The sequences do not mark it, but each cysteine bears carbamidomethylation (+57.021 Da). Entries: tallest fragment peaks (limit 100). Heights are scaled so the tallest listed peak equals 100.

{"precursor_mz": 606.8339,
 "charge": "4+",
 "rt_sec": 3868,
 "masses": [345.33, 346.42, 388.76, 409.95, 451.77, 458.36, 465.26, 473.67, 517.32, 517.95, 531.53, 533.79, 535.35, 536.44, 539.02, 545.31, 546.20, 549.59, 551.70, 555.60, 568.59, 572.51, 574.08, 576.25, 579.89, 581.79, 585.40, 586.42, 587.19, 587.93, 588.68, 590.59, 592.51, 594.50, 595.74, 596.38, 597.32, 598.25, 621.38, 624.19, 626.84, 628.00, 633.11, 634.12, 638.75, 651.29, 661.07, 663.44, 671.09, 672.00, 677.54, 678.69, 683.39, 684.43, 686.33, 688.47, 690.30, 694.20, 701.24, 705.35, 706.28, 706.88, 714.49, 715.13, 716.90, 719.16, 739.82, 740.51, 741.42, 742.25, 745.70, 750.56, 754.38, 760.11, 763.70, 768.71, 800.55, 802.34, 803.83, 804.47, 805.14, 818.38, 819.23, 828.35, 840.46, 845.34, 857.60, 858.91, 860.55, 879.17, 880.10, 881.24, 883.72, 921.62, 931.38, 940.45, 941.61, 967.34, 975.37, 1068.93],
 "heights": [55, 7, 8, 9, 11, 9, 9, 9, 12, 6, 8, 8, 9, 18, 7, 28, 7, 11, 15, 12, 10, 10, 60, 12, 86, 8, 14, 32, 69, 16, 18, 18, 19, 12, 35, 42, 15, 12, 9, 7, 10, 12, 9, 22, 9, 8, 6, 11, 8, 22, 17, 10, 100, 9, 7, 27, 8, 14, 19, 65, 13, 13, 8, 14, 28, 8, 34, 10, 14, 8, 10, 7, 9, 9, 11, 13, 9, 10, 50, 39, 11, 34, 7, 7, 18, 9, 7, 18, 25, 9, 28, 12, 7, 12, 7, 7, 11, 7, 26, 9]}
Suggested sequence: KGIFPEPERDPVIQICSLGLR
Certainty: secure
Calculated monoisotopic mass: 2423.2995 Da | Explained intensity: 36% | Bonds covered: 10 of 20 | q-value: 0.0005 | Protein match: DNA polymerase delta catalytic subunit (POLD1, P28340) | Organism: Homo sapiens
Peak identities:
345.33 y3 +GLR
458.36 y4 +L
545.31 y5 +S
705.35 y6 +C
818.38 y7 +I
579.89 y10²⁺ +VIQ
828.35 y14²⁺
941.61 y16²⁺ +EP
634.12 b11²⁺
683.39 b12²⁺ +V
739.82 b13²⁺ +I
803.83 b14²⁺ +Q
860.55 b15²⁺ +I
574.08 b15³⁺
940.45 b16²⁺ +C
546.20 y5 iso1
706.28 y6 iso1
819.23 y7 iso1

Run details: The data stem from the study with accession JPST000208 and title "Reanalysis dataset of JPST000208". Sample organism: Homo sapiens. Recorded for this sample: material: cultured cells; health: colorectal cancer; mixed cell lines: SW480 (non-metastatic) and SW620 (metastatic). The peptides come from proteins digested with trypsin. Spectrometer: LTQ Orbitrap Velos. Expect fragment mass errors of up to 0.5 m/z.